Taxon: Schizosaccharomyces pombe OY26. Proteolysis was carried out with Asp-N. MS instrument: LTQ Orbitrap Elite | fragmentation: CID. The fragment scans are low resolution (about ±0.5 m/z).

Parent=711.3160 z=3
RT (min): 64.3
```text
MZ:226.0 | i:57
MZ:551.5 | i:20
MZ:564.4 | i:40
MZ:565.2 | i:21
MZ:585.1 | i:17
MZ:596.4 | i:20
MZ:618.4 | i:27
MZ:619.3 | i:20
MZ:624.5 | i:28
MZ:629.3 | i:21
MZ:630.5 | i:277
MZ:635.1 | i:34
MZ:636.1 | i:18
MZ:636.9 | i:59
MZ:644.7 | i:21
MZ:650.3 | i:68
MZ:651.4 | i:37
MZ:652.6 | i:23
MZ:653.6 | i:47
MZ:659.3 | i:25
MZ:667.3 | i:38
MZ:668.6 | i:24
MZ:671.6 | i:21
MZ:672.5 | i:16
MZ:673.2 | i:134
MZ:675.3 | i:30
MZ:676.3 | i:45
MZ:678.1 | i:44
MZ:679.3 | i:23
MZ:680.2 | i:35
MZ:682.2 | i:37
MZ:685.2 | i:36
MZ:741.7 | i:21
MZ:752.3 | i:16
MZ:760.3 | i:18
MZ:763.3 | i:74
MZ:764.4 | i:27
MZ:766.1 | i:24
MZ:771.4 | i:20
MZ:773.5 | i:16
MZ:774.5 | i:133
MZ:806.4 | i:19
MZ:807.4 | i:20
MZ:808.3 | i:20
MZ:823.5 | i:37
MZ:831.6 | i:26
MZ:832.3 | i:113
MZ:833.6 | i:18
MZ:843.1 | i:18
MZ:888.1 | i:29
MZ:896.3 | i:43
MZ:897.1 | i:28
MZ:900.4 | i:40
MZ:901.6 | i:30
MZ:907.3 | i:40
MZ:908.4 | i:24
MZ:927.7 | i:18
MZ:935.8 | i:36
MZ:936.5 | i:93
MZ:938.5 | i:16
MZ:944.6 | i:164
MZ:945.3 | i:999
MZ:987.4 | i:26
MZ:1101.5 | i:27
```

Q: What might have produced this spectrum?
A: DKPEDFEGLNSHLC(cam)EREG
Probability: 99%
Next best: n/a

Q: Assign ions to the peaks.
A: 551.5: y9^2; 630.5: y16^3; 650.3: y5; 651.4: y5 iso1; 673.2: y17^3; 763.3: y6; 764.4: y6 iso1; 774.5: y13^2; 832.3: y14^2; 896.3: y15^2; 945.3: y16^2; 987.4: y8; 1101.5: y9

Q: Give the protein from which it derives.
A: Glucose-6-phosphate 1-dehydrogenase (zwf1, O00091), residues 96 to 113.

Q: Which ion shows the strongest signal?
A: The signal at m/z 945.3 is annotated y16^2: the last 16 residues (PEDFEGLNSHLCEREG), charge 2+.